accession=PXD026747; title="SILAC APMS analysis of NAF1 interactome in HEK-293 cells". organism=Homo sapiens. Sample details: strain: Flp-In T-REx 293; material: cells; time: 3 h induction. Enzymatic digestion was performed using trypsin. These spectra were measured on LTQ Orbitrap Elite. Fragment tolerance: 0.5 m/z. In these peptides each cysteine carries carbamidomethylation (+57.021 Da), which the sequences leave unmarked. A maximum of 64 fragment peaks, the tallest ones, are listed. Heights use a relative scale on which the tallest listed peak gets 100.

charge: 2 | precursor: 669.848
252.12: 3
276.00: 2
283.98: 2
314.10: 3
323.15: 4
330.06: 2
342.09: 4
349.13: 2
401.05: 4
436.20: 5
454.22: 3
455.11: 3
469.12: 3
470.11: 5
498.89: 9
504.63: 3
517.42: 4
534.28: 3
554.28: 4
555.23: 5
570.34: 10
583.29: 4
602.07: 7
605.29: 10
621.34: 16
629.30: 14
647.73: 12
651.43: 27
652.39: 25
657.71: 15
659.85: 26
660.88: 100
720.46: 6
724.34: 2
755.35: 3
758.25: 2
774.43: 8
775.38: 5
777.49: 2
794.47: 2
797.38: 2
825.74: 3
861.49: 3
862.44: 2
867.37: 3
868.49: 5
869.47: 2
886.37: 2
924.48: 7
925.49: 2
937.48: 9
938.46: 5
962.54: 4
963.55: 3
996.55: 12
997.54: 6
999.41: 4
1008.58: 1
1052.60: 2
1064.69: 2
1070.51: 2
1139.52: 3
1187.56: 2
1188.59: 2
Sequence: QASQGM[+15.9949]VGQLAAR[+6.0201] - 0.99
Elemental formula: C47[13C]6H93N19O19S
Share of listed intensity explained: 38%
Cleavages seen: 8 of 12
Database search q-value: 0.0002
Order taken from the database: Q1-A2, S3-Q4, G8-Q9, A12-R13
Ion assignments: 252.12 (y2) | 323.15 (y3) | 436.20 (y4) | 621.34 (y6) | 720.46 (y7) | 867.37 (y8) | 924.48 (y9) | 1139.52 (y11) | 570.34 (y11++) | 454.22 (b5-H2O) | 758.25 (b8-NH3) | 886.37 (b9-NH3) | 999.41 (b10-NH3) | 1070.51 (b11-NH3) | 660.88 (prec-H2O++) | 925.49 (y9 isotope)